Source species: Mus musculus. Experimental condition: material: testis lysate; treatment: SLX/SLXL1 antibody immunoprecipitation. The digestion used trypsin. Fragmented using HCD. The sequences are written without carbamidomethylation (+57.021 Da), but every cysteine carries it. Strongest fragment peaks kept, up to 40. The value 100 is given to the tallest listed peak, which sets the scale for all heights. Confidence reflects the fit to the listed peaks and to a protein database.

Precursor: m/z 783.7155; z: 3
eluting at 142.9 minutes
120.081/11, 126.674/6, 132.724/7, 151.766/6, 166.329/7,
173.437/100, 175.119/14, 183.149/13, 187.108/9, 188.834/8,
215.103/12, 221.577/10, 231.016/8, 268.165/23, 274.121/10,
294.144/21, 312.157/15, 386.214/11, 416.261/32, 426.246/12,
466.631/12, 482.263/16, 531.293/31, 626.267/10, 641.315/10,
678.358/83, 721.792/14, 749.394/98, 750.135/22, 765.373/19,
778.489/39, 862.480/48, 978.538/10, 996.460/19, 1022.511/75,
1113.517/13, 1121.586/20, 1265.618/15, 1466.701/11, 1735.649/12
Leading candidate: [Acetyl]-ATPLGWSQGGSGSVCLAFDQLR, very strong, 99%
Calculated monoisotopic mass: 2348.1219 Da
Intensity explained: 60%
Backbone bonds with an ion: 13 of 21
Precursor neutral mass: 2348.125 Da
Fragment annotation: 120.081 (imm(F)), 175.119 (y(1)), 187.108 (a(2)), 215.103 (b(2)), 268.165 (int. PLG), 274.121 (int. WS), 294.144 (b(3)-H2O), 312.157 (b(3)), 416.261 (y(3)), 482.263 (b(5)), 531.293 (y(4)), 678.358 (y(5)), 749.394 (y(6)), 862.480 (y(7)), 1022.511 (y(8)), 1121.586 (y(9)), 1265.618 (y(11)), 1466.701 (y(14))